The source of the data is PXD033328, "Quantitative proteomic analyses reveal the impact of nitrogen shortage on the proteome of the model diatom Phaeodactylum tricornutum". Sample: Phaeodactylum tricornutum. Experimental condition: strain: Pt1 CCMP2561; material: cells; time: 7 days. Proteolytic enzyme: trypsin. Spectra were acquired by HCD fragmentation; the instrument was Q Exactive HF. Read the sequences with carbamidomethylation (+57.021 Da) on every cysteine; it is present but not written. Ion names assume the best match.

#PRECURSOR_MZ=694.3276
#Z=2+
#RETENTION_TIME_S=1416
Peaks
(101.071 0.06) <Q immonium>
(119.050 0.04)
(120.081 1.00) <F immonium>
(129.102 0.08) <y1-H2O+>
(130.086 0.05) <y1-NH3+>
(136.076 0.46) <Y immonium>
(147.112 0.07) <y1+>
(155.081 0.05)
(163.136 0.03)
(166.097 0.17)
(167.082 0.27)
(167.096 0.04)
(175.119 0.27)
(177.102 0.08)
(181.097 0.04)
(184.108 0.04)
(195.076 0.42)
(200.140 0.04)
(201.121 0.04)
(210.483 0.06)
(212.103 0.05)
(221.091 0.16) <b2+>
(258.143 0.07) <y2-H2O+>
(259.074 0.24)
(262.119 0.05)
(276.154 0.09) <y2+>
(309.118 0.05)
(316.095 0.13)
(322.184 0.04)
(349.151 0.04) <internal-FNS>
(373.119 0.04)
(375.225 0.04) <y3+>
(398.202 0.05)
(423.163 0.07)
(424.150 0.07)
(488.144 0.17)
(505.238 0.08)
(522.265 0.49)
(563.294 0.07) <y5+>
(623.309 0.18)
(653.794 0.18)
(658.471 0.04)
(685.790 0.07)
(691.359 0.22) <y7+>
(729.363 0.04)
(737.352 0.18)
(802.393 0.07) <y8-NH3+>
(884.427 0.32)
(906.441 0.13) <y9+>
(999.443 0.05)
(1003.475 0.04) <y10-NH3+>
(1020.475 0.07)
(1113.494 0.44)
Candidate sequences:
* YGFNSQGASTVEK [0.99]
Mods: none | Theoretical neutral mass: 1386.6416 Da | Intensity explained: 36% | Protein match: Dihydroorotate dehydrogenase (quinone), mitochondrial (PTTT1_LOCUS23700, A0A8J9TME6) | Protein's organism: Phaeodactylum tricornutum | Observed mass: 1386.641 Da